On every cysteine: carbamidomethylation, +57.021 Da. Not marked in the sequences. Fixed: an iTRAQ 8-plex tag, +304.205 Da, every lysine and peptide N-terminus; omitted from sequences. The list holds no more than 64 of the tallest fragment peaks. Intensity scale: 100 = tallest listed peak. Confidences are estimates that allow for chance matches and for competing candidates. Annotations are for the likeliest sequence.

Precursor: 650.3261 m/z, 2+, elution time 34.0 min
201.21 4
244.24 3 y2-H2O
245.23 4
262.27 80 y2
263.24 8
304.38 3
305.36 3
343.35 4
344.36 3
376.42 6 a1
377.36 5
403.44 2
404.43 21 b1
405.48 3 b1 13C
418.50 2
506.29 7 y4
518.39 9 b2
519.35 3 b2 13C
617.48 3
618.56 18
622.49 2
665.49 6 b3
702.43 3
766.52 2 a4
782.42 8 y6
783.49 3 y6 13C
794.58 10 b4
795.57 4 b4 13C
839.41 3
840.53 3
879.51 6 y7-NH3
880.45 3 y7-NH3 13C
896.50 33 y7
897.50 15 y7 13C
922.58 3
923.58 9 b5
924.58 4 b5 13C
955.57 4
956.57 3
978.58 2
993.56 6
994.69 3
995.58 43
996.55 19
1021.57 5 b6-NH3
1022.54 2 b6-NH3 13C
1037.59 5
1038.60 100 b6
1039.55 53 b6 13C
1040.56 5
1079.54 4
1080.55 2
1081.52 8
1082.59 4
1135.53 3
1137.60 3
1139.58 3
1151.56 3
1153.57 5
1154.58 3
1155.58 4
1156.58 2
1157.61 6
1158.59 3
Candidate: VNFEEDSR
ID confidence: 99%
PTMs: only the fixed ones
Formula: C48[13C]7H86N15[15N]O20
Theoretical neutral mass: 1298.6409 Da
Matched intensity: 65%
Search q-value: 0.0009
Observed mass: 1298.638 Da
Order not shown by the fragments: S7-R8

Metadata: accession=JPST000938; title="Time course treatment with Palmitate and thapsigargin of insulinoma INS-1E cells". This one is from Rattus rattus. Sample conditions: material: INS-1E insulinoma cells; strain: INS-1E. Digestion: trypsin. Precursors were fragmented using CID; instrument: LTQ Orbitrap Velos. The fragment scans are low resolution (about ±0.5 m/z).